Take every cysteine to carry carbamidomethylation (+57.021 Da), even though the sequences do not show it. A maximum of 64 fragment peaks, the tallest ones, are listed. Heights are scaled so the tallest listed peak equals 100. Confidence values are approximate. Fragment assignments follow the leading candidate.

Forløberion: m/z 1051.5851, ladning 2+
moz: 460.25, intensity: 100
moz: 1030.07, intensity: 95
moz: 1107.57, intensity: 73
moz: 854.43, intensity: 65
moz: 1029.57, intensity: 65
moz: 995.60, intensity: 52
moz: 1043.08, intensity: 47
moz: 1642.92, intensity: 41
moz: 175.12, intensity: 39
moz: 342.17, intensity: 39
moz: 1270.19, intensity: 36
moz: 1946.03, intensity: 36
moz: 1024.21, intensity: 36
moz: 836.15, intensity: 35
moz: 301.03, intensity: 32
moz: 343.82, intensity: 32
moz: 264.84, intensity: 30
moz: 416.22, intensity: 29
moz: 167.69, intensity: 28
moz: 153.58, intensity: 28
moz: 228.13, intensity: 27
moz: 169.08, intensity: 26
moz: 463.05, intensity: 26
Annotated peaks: [(175.12, "y1 +R"), (460.25, "y4 +TPS"), (854.43, "y8"), (1107.57, "y11 +PGV"), (995.60, "b10"), (1642.92, "b17"), (342.17, "y3-NH3"), (1043.08, "prec-NH3 2+")]
Proposed sequence: GVLNIATIGRPGVPAPETPSR
Conf.: 60%
Precursor neutral mass: 2101.156 Da

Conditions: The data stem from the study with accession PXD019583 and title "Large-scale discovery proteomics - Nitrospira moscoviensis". The sample was prepared from Nitrospira moscoviensis. Recorded for this sample: run type: fraction series; strain: M-1; genome: NZ_CP011801.1; material: cells; medium: NOB mineral salts medium with nitrite; setting: membrane bioreactor, steady state; extract: soluble protein fraction, high pH reversed-phase fractionated; fraction: high pH fraction 7. Digested with trypsin. Acquired on Q Exactive.